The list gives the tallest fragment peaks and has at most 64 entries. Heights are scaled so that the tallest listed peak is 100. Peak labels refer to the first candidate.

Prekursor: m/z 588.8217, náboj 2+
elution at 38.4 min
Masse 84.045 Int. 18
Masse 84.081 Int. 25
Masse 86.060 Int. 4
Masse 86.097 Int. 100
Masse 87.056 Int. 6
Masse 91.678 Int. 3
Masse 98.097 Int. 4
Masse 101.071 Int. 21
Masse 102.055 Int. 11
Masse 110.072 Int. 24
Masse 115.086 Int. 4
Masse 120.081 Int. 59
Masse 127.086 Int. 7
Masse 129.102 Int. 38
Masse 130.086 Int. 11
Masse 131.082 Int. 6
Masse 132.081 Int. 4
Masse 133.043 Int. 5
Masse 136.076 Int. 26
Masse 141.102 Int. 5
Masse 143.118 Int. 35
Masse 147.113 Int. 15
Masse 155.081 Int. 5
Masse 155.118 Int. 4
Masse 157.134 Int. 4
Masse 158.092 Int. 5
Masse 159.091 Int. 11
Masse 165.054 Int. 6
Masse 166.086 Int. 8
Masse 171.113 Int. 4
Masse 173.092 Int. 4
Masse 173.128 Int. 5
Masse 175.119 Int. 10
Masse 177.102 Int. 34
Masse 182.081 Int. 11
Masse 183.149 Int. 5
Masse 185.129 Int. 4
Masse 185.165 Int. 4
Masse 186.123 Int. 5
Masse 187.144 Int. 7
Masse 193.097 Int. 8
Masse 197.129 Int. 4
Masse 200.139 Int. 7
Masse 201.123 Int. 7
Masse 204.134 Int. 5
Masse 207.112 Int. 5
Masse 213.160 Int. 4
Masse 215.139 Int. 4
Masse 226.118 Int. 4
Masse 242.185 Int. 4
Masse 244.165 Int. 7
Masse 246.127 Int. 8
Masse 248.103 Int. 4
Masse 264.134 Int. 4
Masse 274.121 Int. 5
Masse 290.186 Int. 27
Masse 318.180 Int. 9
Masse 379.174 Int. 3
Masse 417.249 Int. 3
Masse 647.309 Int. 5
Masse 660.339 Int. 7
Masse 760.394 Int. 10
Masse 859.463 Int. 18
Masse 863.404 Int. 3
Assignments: 84.045 -> Imm-E-H2O; 86.097 -> Imm-L/I; 101.071 -> Imm-Q; 102.055 -> Imm-E; 120.081 -> Imm-F; 158.092 -> y1-NH3+; 175.119 -> y1+; 177.102 -> a1+; 290.186 -> a2+; 318.180 -> b2+; 417.249 -> b3+; 647.309 -> y6+; 760.394 -> y7+; 859.463 -> y8+
Sequences that fit:
#1 (cam)-FIVLAQEGSR | 35%
#2 PGSHRPRDVR | 5%
More than one peptide fits the precursor and some of the fragments.

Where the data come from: Conditions of this sample: material: lung. The sample was digested using trypsin. Fragmentation | HCD.